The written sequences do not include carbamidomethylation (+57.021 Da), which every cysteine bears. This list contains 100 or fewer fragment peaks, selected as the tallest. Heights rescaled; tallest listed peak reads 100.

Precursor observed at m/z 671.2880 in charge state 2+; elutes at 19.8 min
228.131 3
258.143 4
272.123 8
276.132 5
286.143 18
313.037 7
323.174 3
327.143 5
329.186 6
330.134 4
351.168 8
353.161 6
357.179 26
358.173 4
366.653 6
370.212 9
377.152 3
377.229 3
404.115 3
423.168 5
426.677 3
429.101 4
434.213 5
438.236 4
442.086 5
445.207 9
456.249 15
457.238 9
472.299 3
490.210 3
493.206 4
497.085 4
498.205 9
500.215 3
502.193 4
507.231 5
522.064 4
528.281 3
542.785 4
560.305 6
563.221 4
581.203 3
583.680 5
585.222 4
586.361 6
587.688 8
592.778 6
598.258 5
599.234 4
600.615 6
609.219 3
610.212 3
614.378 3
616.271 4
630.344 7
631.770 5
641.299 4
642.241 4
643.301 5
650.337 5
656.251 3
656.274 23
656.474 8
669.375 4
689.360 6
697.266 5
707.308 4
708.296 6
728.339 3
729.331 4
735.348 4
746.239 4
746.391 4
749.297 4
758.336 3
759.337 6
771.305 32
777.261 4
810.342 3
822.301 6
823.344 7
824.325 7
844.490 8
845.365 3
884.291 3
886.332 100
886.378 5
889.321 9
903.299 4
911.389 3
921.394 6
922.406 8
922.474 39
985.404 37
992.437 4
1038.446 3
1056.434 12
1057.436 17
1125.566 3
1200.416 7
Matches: {"GDIAVDDASM(ox)M(ox)KG": "99%"}
Modified residues: oxidation on M10 and oxidation on M11 | Elemental formula: C52H88N14O23S2 | Explained intensity: 41% | Cleavages seen: 7 of 12 | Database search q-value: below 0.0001 | From protein: NADH-quinone oxidoreductase subunit K (nuoK, B8GWU1) | Residues: 89-101 | Protein's organism: Caulobacter vibrioides
Annotation: 351.168 (y3), 498.205 (y4), 656.274 (y6), 771.305 (y7), 886.332 (y8), 985.404 (y9), 493.206 (y9(2+)), 1056.434 (y10), 286.143 (b3), 357.179 (b4), 456.249 (b5), 707.308 (y7-CH4SO), 377.152 (y7-H2O(2+)), 992.437 (y10-CH4SO), 438.236 (b5-H2O), 258.143 (a3), 329.186 (a4)

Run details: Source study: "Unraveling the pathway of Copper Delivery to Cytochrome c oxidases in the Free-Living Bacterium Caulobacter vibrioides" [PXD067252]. The sample was taken from Caulobacter vibrioides NA1000. Enzyme used for proteolysis: trypsin. Note that the instrument was timsTOF Pro.